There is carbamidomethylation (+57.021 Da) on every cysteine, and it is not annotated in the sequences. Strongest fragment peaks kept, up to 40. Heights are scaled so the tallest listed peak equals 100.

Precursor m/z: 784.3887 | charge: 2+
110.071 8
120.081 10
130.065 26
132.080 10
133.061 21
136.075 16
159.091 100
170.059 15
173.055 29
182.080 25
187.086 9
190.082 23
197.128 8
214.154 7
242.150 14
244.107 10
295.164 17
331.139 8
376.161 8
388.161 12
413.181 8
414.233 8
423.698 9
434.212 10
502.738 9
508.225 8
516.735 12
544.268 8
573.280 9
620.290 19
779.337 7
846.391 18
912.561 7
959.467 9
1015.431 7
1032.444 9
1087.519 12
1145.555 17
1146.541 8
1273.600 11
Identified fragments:
159.091,W immonium
182.080,y1
620.290,b5
846.391,b7
1145.555,b9
295.164,y2
136.075,Y immonium
242.150,internal LQ
516.735,b8++
1273.600,b10
434.212,internal PAQH
573.280,b9++
423.698,b7++
110.071,H immonium
508.225,b8-NH3++
413.181,internal PEW
214.154,internal LQ-CO
1015.431,b8-NH3
Top hit: WPAQHPEWLQLY, 99%
Error: +0.6 ppm | Specificity: one end was not made by the enzyme | Order taken from the database: W1-H5, P6-E7

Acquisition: The sample was digested using trypsin. MS/MS on Q Exactive, fragmentation by HCD.